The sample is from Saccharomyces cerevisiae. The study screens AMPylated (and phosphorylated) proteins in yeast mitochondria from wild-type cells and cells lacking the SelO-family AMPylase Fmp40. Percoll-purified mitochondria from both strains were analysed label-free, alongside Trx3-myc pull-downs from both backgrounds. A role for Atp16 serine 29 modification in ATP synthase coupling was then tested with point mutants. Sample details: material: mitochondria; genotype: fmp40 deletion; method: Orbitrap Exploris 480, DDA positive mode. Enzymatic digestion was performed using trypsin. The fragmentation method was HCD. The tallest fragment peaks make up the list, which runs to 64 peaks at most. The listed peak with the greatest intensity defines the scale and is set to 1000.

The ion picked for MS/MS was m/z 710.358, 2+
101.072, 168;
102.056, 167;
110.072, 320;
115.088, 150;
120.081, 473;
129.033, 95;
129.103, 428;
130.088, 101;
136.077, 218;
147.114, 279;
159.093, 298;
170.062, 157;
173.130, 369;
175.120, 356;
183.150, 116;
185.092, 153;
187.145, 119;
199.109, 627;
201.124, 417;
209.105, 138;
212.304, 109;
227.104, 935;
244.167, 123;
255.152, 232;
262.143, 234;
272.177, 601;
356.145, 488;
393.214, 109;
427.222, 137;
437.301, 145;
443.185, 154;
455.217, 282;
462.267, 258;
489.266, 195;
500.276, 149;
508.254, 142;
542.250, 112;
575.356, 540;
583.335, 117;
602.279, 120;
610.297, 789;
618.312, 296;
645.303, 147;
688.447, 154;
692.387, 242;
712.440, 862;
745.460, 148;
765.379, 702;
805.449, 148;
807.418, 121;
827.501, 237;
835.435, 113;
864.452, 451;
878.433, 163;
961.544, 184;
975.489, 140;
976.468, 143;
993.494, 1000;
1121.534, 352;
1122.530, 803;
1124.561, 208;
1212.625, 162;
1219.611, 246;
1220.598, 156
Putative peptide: LSPEEVFEQVDK
Match confidence: 99%
Modifications: none
Share of listed intensity explained: 45%
Backbone bonds with an ion: 9 of 11
Annotated peaks: 993.49 y8, 1122.53 y9, 610.30 y10++, 765.38 y6, 356.15 internal PEE, 120.08 Imm-F, 864.45 y7, 129.10 y1-H2O, 201.12 b2, 173.13 a2, 618.31 y5, 455.22 internal PEEV, 147.11 y1, 262.14 y2, 489.27 y4, 101.07 Imm-Q, 102.06 Imm-E, 645.30 y11-NH3++, 976.47 y8-NH3, 975.49 y8-H2O, 427.22 b4, 130.09 y1-NH3